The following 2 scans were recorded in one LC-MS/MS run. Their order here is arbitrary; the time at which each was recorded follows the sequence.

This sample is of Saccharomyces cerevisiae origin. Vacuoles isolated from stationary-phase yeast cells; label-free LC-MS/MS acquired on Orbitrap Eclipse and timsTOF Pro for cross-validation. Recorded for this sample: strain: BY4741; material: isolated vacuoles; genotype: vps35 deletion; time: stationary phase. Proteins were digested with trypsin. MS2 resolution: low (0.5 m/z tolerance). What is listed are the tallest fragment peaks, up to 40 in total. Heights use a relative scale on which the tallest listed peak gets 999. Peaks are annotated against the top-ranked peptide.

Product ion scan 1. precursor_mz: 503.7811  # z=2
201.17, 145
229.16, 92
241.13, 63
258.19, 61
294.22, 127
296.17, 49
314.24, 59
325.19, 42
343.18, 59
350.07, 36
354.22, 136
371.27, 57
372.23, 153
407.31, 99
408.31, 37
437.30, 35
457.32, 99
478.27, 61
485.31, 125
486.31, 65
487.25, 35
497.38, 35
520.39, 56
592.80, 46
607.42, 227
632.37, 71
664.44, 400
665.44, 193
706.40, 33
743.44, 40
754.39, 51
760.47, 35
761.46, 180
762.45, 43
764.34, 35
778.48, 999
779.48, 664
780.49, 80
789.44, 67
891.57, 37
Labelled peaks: 201.17 a2, 229.16 b2, 294.22 y2, 325.19 b3-H2O, 343.18 b3, 372.23 a4, 407.31 y3, 408.31 y3 M+1, 487.25 b5, 520.39 y4, 607.42 y5, 664.44 y6, 665.44 y6 M+1, 760.47 y7-H2O, 761.46 y7-NH3, 762.45 y7-NH3 M+1, 778.48 y7, 891.57 y8
Proposed peptide: DINGSLIFK 0.99
RT: 18.4 min

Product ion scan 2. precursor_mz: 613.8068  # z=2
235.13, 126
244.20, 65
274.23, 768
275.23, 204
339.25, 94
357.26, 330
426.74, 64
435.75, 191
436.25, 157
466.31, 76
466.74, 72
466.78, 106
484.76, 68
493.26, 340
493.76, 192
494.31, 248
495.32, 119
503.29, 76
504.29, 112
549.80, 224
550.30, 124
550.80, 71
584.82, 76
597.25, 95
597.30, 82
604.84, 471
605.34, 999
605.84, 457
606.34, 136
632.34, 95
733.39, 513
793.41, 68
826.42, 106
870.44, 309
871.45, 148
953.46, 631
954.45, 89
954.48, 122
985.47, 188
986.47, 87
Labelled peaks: 274.23 y2, 339.25 b3-H2O, 357.26 b3, 426.74 y7-H2O++, 435.75 y7++, 466.31 a4, 493.26 y8++, 494.31 b4, 503.29 y4, 549.80 y9++, 604.84 precursor-H2O++, 632.34 y5, 733.39 y6, 870.44 y7, 871.45 y7 M+1, 953.46 b8, 954.45 b8 M+1, 985.47 y8, 986.47 y8 M+1
Proposed peptide: KLDHTENDVR 0.99
RT: 2.3 min